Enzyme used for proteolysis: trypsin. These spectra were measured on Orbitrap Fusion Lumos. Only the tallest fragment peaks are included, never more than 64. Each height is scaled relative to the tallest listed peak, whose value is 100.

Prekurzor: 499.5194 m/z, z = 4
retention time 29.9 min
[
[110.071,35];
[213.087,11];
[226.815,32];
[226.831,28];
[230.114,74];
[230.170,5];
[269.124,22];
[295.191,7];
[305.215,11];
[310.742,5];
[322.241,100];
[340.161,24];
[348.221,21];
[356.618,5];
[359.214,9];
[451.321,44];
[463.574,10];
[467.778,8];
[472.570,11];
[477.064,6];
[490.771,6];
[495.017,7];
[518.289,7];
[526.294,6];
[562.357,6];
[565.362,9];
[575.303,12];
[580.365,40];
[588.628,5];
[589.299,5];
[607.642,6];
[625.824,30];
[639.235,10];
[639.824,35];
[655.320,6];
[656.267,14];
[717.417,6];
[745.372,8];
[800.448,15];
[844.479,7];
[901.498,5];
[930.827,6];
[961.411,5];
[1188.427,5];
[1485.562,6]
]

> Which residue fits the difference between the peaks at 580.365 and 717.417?
Measured gap 137.052 versus residue mass 137.059: a match to histidine (H).

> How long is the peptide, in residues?
Number of residues: 12.

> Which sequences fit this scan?
[TMTpro]-GARPYEGNEHQ[Deamidated]K[TMTpro] (99%)

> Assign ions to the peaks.
Imm-H = 110.07, b3++ = 295.19, whole tag = 305.22, y3++ = 359.21, y1 = 451.32, b10+++ = 472.57, parent-H2O++++ = 495.02, b8++ = 575.30, y2 = 580.37, b9++ = 639.82, y8++ = 655.32, y3 = 717.42

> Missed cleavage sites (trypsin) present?
No missed sites.

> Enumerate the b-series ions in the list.
b3, b8, b9 and b10.